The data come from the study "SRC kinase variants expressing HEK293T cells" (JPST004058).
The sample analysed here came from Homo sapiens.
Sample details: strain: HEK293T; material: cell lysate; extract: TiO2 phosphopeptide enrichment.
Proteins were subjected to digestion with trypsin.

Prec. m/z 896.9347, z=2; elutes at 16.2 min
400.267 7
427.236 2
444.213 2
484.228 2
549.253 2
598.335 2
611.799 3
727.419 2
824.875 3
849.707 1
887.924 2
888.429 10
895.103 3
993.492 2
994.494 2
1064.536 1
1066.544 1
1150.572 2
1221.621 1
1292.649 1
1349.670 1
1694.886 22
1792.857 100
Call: IDSQGKHEIAAEHSDR
Certainty: tentative, 60%
Neutral mass: 1791.855 Da
Annotated peaks: 1292.65 y11, 1349.67 y12, 444.21 b4, 1150.57 b11, 887.92 parent-H2O^2, 888.43 parent-NH3^2, 1792.86 parent